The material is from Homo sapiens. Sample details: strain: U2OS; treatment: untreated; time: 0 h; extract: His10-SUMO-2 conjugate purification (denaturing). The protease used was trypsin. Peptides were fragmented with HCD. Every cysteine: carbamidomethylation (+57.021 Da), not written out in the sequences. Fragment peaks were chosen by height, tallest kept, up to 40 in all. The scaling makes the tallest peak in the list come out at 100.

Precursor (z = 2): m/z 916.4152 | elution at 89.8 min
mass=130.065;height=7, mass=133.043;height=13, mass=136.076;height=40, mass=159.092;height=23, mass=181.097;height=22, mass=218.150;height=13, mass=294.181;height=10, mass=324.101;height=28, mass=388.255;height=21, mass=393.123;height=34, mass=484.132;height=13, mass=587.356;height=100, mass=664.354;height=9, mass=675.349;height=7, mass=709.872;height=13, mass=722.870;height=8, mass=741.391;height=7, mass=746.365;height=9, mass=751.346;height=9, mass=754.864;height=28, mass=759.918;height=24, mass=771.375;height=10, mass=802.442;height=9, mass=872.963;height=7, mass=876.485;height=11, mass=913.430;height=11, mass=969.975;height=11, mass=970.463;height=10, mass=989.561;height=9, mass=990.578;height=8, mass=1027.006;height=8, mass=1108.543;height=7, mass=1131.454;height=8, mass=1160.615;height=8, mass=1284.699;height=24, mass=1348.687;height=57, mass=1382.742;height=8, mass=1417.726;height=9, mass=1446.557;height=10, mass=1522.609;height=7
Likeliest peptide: YCCPDM(ox)INNFLGLAK
How sure: good, 90%
PTMs: oxidation on M6; Mass error: +3.0 ppm; Explained intensity: 38%; Bonds covered: 5 of 14; Protein match: Zinc finger protein 280D (ZNF280D, Q6N043); Location: 261-275; Organism: Homo sapiens; Observed mass: 1830.816 Da; Order taken from the database: Y1-C2, P4-I7, N8-L11, G12-L13, A14-K15
Ion assignments:
133.04  immonium C(cam)
136.08  immonium Y
218.15  y2
324.10  b2
388.26  y4
484.13  b3
722.87  y13-CH4SO^2
754.86  y13^2
876.49  y8
1284.70  y12-CH4SO
1348.69  y12